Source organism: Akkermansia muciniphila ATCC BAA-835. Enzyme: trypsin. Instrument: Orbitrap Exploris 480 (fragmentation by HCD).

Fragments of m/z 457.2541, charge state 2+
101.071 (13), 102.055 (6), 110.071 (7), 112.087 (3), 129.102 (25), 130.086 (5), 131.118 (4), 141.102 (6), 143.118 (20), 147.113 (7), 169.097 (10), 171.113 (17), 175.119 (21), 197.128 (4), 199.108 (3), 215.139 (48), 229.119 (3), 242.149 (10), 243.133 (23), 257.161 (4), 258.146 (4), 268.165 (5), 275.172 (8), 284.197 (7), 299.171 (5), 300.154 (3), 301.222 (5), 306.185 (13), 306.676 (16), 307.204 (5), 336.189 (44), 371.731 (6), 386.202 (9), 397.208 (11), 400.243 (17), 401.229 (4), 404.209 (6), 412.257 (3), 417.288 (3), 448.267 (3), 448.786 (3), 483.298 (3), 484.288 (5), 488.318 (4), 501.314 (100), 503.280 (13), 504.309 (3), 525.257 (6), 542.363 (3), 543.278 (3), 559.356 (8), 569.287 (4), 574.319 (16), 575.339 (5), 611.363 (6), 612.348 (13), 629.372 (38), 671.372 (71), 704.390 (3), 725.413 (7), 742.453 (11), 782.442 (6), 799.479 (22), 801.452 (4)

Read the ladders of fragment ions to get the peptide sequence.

The precursor at m/z 457.2541, charge 2+, has a neutral mass of 912.494 Da.

y series read C-terminus first; origin at water plus a proton (19.018):
y1 147.113: +128.095 = K
y2 275.172: +128.059 = Q
y3 404.209: +129.037 = E
y4 503.280: +99.071 = V
y5 574.319: +71.039 = A
y6 671.372: +97.053 = P
The whole peptide (MH+) lies 242.13 above the last y ion, matching a mass that would fit E + L/I, or K + N

The steps fix {242.13}PAVEQK, where a mass stands for residues that they leave open.

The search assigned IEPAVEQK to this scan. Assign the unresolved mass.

The gap of 242.13 is IE, calculated 242.127.
The peptide's calculated mass is 912.492 Da.

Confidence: firm
Annotation: {"671.372": "y6", "215.139": "a2", "336.189": "y6++", "129.102": "y1-H2O", "243.133": "b2", "574.319": "y5", "101.071": "imm. Q", "503.280": "y4", "397.208": "internal EPAV", "386.202": "y3-H2O", "275.172": "y2", "147.113": "y1", "404.209": "y3", "102.055": "imm. E", "268.165": "internal PAV", "130.086": "y1-NH3", "258.146": "y2-NH3", "257.161": "y2-H2O", "300.154": "internal AVE"}